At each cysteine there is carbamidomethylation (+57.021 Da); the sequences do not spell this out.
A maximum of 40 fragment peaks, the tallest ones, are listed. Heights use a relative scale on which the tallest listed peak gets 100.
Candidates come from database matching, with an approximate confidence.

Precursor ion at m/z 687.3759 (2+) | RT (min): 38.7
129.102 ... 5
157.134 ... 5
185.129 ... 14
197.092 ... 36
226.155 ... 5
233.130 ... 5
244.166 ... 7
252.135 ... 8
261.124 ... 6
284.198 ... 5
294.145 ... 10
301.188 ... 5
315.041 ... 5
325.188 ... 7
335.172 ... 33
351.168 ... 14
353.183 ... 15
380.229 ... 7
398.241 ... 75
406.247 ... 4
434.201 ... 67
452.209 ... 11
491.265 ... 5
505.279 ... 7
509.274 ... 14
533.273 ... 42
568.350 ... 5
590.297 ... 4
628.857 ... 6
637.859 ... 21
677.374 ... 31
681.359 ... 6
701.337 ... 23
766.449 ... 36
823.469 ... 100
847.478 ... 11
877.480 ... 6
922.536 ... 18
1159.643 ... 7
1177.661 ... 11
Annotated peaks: y1-H2O = 129.10, b2 = 197.09, y2-H2O = 226.16, y2 = 244.17, internal PPG = 252.14, b3 = 294.15, y3 = 301.19, internal GLPG = 325.19, b4 = 351.17, internal PPGT = 353.18, y4-H2O = 380.23, y4 = 398.24, b5-H2O = 434.20, internal PPGTVG = 509.27, b6-H2O = 533.27, y6 = 568.35, b7-H2O = 590.30, y14-H2O²⁺ = 628.86, y14²⁺ = 637.86, y8 = 766.45, y9 = 823.47, y10 = 922.54, y13-H2O = 1159.64, y13 = 1177.66
Best match: [Acetyl]-GPPGTVGPTGLPGPK
Est. probability: 0.99
Chemical formula: C62H100N16O19
Mass error: +1.6 ppm
Taxon: Homo sapiens
Neutral mass: 1372.737 Da

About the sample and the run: The sample analysed here came from Homo sapiens. Digestion: trypsin. Ion dissociation was performed by HCD.